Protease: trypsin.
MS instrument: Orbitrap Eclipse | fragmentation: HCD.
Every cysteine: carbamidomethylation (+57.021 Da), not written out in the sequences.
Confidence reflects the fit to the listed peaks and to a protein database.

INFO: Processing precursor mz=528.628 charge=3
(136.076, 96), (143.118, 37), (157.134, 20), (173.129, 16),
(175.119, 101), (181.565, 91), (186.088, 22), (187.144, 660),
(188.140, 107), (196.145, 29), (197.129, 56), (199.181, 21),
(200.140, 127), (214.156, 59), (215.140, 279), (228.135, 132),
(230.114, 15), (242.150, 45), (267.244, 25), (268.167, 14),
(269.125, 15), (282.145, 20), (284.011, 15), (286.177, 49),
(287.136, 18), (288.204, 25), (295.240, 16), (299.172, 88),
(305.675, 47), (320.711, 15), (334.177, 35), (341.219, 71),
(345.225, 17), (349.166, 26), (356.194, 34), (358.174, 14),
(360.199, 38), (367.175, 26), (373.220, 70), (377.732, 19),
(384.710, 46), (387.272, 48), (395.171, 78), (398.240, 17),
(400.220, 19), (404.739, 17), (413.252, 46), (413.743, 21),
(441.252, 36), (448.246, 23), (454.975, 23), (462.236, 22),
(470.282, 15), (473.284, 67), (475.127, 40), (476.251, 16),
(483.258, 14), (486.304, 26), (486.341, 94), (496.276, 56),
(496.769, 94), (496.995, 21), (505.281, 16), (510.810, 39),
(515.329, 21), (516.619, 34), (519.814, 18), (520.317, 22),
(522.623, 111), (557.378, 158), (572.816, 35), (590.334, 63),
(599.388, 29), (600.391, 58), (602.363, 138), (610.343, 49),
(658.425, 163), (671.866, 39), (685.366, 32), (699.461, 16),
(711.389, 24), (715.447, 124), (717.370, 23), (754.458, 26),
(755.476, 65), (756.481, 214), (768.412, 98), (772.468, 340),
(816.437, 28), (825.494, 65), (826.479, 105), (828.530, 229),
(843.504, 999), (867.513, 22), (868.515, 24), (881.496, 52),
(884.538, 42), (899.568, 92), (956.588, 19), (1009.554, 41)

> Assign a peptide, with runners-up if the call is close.
QLYK(+42.01)QLGTHLNAR
Confidence: very strong, 99%

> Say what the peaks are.
- Imm-Y, 136.076
- Imm-K(ac), 143.118
- y1, 175.119
- a2, 214.156
- b2, 242.150
- y5 2+, 305.675
- y3, 360.199
- y7 2+, 384.710
- b6-NH3 2+, 400.220
- y8 2+, 441.252
- y11 3+, 448.246
- y4, 473.284
- y9-H2O 2+, 496.276
- y9-NH3 2+, 496.769
- y9 2+, 505.281
- precursor-H2O 3+, 522.623
- y10 2+, 590.334
- y5, 610.343
- y11 2+, 671.866
- b5-H2O, 685.366
- y6, 711.389
- y7, 768.412
- y8, 881.496
- y9, 1009.554